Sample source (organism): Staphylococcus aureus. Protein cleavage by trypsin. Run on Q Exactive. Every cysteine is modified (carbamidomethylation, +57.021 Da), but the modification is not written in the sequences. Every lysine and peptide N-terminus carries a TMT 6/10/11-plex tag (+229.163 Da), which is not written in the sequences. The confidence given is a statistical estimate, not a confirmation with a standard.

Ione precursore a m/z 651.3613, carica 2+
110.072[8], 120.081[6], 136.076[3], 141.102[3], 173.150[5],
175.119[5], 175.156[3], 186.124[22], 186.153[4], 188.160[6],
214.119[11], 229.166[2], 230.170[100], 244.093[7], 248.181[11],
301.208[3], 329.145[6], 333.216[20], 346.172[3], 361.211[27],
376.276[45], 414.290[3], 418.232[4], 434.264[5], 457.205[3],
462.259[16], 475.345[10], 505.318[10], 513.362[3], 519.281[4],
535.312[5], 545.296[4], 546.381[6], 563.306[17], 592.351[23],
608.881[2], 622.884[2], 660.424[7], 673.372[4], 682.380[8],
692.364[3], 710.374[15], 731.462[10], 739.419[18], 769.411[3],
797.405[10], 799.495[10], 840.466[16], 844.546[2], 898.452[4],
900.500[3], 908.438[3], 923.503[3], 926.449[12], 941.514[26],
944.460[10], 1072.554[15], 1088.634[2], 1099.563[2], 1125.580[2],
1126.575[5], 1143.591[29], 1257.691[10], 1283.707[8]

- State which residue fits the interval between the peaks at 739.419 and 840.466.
  Gap 101.047: threonine (T), residue mass 101.048.

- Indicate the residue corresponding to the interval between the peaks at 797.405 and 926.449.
  Observed 129.044, residue mass 129.043, matched to glutamate (E).

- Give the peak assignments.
  y1 +K = 376.276 | y2 +E = 505.318 | y3 +S = 592.351 | y4 +F = 739.419 | y5 +T = 840.466 | y6 +T = 941.514 | b1 +M = 361.211 | b2 +T = 462.259 | b3 +T = 563.306 | b4 +F = 710.374 | b5 +S = 797.405 | b6 +E = 926.449 | y6-18 = 923.503 | b3-18 = 545.296 | b4-18 = 692.364 | b6-18 = 908.438 | a1 = 333.216 | a2 = 434.264 | a3 = 535.312 | a4 = 682.380 | a5 = 769.411 | a6 = 898.452 | imm F = 120.081 | intact tag = 230.170

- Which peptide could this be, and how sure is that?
  MTTFSEK
Conf.: firm, 99%